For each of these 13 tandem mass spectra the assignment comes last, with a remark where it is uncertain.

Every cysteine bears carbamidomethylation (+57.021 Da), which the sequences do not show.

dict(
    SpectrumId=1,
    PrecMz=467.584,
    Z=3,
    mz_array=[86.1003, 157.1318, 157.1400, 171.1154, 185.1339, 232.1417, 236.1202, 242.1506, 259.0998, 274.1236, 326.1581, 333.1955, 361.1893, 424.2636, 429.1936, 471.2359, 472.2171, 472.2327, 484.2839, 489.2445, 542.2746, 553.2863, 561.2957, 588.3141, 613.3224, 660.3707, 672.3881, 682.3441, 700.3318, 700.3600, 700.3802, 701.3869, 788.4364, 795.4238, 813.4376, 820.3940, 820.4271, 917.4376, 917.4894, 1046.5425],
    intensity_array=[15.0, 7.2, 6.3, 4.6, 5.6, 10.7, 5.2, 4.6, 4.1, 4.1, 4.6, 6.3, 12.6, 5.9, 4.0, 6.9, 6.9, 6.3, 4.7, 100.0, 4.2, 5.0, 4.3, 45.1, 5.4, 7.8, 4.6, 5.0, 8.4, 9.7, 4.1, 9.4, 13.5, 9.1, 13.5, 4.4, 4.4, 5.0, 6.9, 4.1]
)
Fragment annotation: 157.1318 (a2) | 171.1154 (internal LG) | 232.1417 (y2) | 236.1202 (y4-H2O^2+) | 242.1506 (b3) | 361.1893 (y3) | 471.2359 (y4-H2O) | 472.2171 (y4-NH3) | 484.2839 (b5) | 489.2445 (y4) | 588.3141 (y5) | 613.3224 (b6) | 682.3441 (b7-H2O) | 700.3600 (b7) | 701.3869 (y6) | 788.4364 (y7) | 795.4238 (b8-H2O) | 813.4376 (b8) | 917.4894 (y8)
Possible sequences: {"ALGLEESLVQEGR": "99%"}
Share of listed intensity explained: 70%

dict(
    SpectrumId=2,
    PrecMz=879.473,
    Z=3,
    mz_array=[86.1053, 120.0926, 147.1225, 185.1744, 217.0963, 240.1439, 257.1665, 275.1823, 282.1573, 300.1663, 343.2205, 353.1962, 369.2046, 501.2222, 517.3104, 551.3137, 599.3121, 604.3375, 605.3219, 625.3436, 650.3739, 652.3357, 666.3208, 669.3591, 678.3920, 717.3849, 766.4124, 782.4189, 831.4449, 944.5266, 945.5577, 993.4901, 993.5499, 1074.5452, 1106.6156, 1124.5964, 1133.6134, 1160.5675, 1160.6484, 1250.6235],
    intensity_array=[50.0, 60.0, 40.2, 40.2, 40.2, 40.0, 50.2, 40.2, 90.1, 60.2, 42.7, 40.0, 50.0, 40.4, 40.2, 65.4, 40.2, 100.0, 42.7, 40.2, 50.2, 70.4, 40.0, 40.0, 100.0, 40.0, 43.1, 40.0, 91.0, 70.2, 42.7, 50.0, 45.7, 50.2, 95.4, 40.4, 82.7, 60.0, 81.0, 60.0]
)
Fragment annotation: 604.3375 (y5) | 652.3357 (b7) | 831.4449 (y7) | 944.5266 (y8) | 1124.5964 (y21-H2O^2+) | 1133.6134 (y21^2+) | 1250.6235 (b13)
Possible sequences: {"EGLAPPSPSLVSDLLSELNISEIQK": "90%"}
Share of listed intensity explained: 23%

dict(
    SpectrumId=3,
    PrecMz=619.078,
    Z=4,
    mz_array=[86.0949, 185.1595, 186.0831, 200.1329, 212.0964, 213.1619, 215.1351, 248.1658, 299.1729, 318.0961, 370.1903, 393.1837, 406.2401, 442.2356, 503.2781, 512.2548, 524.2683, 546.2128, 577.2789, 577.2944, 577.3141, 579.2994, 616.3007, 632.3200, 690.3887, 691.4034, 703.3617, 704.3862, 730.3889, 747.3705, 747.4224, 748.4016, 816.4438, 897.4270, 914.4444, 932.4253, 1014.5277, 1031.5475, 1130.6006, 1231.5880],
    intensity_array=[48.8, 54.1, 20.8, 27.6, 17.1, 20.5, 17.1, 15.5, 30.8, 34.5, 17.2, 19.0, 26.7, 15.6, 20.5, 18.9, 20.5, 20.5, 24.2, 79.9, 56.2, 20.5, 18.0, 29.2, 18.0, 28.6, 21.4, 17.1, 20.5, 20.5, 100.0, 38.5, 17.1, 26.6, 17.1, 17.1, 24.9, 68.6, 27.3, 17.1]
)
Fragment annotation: 86.0949 (immonium L/I) | 213.1619 (b2) | 299.1729 (internal LAN) | 318.0961 (internal SDD) | 577.2944 (y6) | 690.3887 (y7) | 932.4253 (b9) | 1014.5277 (y11-NH3) | 1031.5475 (y11) | 1130.6006 (y12)
Possible sequences: {"LVSDDLDSSLANLVGNLGIGNGTTK": "90%"}
Share of listed intensity explained: 32%

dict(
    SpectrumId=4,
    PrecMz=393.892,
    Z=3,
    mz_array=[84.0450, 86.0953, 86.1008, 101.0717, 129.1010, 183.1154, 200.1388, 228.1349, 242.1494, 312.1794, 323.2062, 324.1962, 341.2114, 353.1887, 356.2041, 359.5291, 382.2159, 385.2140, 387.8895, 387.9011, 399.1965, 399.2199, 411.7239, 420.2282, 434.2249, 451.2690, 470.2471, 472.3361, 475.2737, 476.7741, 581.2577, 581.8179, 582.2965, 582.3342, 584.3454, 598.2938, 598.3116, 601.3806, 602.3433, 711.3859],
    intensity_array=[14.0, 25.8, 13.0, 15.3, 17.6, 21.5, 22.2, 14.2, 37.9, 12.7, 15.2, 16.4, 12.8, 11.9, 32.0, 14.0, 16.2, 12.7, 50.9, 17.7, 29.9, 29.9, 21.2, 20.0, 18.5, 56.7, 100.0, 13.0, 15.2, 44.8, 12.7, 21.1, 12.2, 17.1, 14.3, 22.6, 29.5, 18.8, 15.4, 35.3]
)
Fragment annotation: 84.0450 (immonium Q-NH3) | 86.0953 (immonium L/I) | 101.0717 (a1) | 200.1388 (a2) | 228.1349 (b2) | 242.1494 (internal LQ) | 312.1794 (y2) | 323.2062 (b3-H2O) | 324.1962 (b3-NH3) | 356.2041 (y6^2+) | 387.8895 (precursor-H2O^3+) | 420.2282 (y7^2+) | 451.2690 (b4-H2O) | 470.2471 (y4) | 476.7741 (y8^2+) | 598.3116 (y5) | 711.3859 (y6)
Possible sequences: {"QVLQLQASHR": "99%"}
Share of listed intensity explained: 58%

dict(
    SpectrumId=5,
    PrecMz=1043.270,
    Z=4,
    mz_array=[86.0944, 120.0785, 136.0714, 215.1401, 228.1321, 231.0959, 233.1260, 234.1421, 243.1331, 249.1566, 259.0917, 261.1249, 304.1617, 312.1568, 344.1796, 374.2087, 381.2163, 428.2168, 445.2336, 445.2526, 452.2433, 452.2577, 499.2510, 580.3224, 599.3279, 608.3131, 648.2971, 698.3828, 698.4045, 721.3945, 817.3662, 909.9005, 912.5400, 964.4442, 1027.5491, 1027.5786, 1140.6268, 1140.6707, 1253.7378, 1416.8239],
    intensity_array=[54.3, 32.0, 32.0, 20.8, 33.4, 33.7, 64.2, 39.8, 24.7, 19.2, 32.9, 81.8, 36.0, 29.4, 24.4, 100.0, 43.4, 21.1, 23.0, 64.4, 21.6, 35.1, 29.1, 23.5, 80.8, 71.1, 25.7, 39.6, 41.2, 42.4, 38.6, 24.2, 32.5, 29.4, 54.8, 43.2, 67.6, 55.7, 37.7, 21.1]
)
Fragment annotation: 86.0944 (immonium L/I) | 120.0785 (immonium F) | 228.1321 (b2) | 234.1421 (y2) | 344.1796 (internal TLE) | 374.2087 (internal PYL) | 381.2163 (y3) | 428.2168 (b4) | 452.2433 (y4) | 499.2510 (b5) | 599.3279 (y5) | 608.3131 (internal PYLAY) | 698.3828 (y6) | 721.3945 (internal PYLAYI) | 817.3662 (b8) | 1027.5491 (y9) | 1140.6268 (y10) | 1253.7378 (y11)
Possible sequences: {"VQEAACSAFATLEEEACTELVPYLAYILDTLVFAFSK": "90%"}
Share of listed intensity explained: 51%

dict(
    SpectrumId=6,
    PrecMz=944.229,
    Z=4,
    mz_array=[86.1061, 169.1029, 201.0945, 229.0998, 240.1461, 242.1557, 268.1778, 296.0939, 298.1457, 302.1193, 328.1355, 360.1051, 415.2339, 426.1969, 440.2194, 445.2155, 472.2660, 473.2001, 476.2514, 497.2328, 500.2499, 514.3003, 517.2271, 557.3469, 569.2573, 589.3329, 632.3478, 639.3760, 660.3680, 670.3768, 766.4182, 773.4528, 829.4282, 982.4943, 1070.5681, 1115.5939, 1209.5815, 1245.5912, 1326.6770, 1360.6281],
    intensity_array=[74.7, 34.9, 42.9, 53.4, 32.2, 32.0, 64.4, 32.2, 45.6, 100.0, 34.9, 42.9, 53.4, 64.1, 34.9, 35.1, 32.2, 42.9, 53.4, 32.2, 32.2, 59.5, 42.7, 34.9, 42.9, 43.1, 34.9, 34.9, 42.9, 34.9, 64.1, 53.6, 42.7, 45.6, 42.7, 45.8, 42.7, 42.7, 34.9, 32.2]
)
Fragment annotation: 302.1193 (b2) | 360.1051 (internal DDE) | 415.2339 (internal PGIF) | 476.2514 (y4) | 589.3329 (y5) | 660.3680 (y6) | 773.4528 (y7) | 829.4282 (b7) | 1326.6770 (y12-H2O)
Possible sequences: {"WDIPGIFVASVEAGSPAEFSQLQVDDEIIAINNTK": "60%"}

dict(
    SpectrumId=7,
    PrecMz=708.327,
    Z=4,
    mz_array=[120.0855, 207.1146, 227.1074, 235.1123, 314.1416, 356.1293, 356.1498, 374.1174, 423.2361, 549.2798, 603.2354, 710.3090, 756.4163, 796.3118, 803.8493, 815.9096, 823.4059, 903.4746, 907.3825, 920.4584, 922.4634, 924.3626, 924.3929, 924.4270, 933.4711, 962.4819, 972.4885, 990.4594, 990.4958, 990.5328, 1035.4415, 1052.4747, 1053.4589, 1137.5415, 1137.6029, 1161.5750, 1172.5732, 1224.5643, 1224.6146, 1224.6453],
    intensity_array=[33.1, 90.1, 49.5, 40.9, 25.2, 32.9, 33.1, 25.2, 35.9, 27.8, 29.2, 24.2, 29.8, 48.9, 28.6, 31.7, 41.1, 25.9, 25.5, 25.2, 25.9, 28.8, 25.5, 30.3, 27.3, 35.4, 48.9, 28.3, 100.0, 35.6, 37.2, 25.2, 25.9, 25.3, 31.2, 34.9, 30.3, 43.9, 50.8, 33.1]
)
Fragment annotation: 207.1146 (a2) | 235.1123 (b2) | 374.1174 (internal DEE) | 549.2798 (b5) | 803.8493 (y13^2+) | 907.3825 (y7-NH3) | 924.3929 (y7) | 933.4711 (b9) | 972.4885 (b10-H2O) | 990.4958 (b10) | 1035.4415 (y8-NH3) | 1224.6146 (b12)
Possible sequences: {"SFGTRPLSSGFSPEEAQQQDEEFEK": "90%"}
Share of listed intensity explained: 37%

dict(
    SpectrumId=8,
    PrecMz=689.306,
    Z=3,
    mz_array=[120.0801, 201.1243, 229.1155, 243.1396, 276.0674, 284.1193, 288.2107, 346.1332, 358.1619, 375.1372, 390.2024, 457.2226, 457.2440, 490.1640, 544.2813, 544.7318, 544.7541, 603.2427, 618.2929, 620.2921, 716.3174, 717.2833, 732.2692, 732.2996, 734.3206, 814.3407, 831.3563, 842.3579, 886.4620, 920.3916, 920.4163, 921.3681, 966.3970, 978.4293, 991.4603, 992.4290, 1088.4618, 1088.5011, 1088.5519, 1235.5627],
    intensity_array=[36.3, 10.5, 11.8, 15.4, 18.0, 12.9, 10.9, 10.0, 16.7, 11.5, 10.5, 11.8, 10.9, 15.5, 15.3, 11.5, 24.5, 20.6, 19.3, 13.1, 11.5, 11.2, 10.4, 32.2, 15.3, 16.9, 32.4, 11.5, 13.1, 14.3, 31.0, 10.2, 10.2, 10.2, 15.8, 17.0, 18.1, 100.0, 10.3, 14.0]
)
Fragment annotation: 120.0801 (immonium F) | 276.0674 (b2) | 358.1619 (internal DIE) | 375.1372 (b3) | 390.2024 (y3) | 490.1640 (b4) | 544.7541 (y10^2+) | 603.2427 (b5) | 618.2929 (y11^2+) | 620.2921 (y5) | 716.3174 (y6-H2O) | 732.2996 (b6) | 734.3206 (y6) | 831.3563 (b7) | 920.3916 (y8) | 978.4293 (b8) | 1088.5011 (y10) | 1235.5627 (y11)
Possible sequences: {"DCVDIEVFPAGENTEDQK": "99%"}
Share of listed intensity explained: 58%

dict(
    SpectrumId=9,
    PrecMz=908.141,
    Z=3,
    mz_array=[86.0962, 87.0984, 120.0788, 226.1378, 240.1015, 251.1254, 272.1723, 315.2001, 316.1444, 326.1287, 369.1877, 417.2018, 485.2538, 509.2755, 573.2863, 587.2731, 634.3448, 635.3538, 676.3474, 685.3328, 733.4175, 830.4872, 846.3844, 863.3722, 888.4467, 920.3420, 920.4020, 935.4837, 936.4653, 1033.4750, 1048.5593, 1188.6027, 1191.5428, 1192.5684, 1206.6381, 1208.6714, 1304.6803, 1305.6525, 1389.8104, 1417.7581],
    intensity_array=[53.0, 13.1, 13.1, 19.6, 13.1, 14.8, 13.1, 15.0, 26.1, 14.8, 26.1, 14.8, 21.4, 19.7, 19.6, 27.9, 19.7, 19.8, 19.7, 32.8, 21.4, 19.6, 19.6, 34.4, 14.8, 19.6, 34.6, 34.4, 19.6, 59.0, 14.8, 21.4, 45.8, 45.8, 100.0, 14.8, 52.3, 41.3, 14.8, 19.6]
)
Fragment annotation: 86.0962 (immonium L/I) | 87.0984 (immonium L/I M+1) | 417.2018 (internal TLDS) | 587.2731 (b13-H2O^2+) | 634.3448 (y6) | 733.4175 (y7) | 863.3722 (b9) | 920.4020 (b10) | 935.4837 (y9) | 1033.4750 (b11) | 1048.5593 (y10) | 1188.6027 (y12-H2O) | 1191.5428 (b13) | 1206.6381 (y12)
Possible sequences: {"RGYGEEGGGGLTGLLVGTLDSVLDSTAK": "90%"}
Share of listed intensity explained: 46%

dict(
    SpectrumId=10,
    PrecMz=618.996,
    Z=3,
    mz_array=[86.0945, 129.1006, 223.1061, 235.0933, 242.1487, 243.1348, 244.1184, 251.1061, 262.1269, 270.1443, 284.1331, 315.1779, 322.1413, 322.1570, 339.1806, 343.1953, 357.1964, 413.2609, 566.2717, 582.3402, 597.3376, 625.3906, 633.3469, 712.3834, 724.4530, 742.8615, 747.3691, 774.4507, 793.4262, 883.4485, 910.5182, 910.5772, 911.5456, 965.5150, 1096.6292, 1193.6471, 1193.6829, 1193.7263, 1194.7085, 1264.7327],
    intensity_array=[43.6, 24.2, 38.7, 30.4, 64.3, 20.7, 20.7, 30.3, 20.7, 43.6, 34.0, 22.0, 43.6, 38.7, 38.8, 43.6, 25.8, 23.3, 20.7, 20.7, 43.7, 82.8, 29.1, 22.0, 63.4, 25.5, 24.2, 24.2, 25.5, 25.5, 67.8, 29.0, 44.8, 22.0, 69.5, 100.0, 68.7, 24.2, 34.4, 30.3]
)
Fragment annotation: 86.0945 (immonium L/I) | 242.1487 (a3) | 270.1443 (b3) | 322.1413 (internal SYA) | 597.3376 (y9^2+) | 724.4530 (y6) | 793.4262 (y13^2+) | 910.5182 (y7) | 1193.6471 (y9)
Possible sequences: {"(+42.01)-AGVSYAAPWWVSLLHR": "90%"}
Share of listed intensity explained: 33%

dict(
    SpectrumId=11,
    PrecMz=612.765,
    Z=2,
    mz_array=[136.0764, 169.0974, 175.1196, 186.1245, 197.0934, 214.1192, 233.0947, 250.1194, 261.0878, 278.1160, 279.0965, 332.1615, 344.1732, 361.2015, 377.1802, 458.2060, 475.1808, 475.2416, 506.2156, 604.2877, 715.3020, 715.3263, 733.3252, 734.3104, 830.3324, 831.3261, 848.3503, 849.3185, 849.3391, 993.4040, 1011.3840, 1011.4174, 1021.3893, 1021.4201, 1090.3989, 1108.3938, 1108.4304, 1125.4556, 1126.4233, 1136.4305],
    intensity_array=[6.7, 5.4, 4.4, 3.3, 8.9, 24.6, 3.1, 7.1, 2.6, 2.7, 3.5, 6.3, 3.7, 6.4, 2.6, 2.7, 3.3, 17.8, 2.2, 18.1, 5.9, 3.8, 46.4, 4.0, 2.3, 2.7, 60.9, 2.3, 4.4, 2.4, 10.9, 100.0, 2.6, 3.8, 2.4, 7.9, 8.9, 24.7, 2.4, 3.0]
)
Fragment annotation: 136.0764 (immonium Y) | 175.1196 (y1) | 186.1245 (a2) | 197.0934 (b2-NH3) | 214.1192 (b2) | 250.1194 (internal NY-CO) | 278.1160 (internal NY) | 279.0965 (internal YD) | 344.1732 (y2-NH3) | 361.2015 (y2) | 377.1802 (b3) | 458.2060 (y3-NH3) | 475.1808 (b4-NH3) | 475.2416 (y3) | 506.2156 (y7^2+) | 604.2877 (y4) | 715.3263 (y5-H2O) | 733.3252 (y5) | 830.3324 (y6-H2O) | 831.3261 (y6-NH3) | 848.3503 (y6) | 993.4040 (y7-H2O) | 1011.4174 (y7) | 1108.4304 (y8-NH3) | 1125.4556 (y8)
Possible sequences: {"VNYDEENWR": "99%"}
Share of listed intensity explained: 85%

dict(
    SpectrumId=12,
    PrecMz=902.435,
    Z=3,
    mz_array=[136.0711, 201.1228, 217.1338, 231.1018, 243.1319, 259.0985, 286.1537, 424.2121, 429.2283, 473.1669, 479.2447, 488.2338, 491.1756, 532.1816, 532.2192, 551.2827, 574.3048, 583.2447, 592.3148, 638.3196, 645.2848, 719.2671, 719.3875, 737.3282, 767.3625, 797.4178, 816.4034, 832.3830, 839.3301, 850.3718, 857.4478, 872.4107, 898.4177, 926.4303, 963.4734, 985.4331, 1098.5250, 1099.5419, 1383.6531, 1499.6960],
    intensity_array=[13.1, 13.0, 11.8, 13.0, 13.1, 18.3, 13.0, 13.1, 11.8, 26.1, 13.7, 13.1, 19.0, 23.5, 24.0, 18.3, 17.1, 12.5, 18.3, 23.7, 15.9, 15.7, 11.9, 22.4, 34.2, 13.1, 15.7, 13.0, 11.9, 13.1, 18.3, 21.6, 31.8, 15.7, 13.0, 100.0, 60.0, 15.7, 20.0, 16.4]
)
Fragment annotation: 201.1228 (internal SL) | 231.1018 (a2) | 259.0985 (b2) | 491.1756 (b4-H2O) | 551.2827 (y5) | 638.3196 (y6) | 767.3625 (y7) | 816.4034 (y22^3+) | 832.3830 (b7-H2O) | 963.4734 (b8) | 985.4331 (y9) | 1098.5250 (y10) | 1383.6531 (y13)
Possible sequences: {"EEYSLDLIPFDGDLLSMESEGAFK": "90%"}
Share of listed intensity explained: 45%

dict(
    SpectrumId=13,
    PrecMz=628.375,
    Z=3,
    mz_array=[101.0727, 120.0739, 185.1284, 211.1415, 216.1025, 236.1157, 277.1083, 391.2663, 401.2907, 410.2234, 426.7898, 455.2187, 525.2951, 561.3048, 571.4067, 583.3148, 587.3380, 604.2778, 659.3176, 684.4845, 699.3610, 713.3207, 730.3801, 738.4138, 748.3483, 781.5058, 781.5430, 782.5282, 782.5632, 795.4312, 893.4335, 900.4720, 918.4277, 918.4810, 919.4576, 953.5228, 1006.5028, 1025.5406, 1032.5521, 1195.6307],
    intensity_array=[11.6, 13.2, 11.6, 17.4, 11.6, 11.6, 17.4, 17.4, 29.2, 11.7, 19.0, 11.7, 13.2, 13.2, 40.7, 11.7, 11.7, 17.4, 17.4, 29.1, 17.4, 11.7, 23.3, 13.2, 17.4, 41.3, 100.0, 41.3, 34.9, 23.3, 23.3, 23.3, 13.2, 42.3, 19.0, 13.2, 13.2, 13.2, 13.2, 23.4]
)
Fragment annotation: 101.0727 (a1) | 391.2663 (y7^2+) | 401.2907 (y3) | 426.7898 (y8^2+) | 455.2187 (b4-NH3) | 571.4067 (y5) | 684.4845 (y6) | 748.3483 (b6) | 781.5430 (y7) | 918.4810 (b8)
Possible sequences: {"QLETFELGLAPIAVILR": "90%"}
Share of listed intensity explained: 37%

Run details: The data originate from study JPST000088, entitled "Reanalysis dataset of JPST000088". The biological material was derived from Homo sapiens. Proteolysis was carried out with trypsin. Recorded on TripleTOF 5600.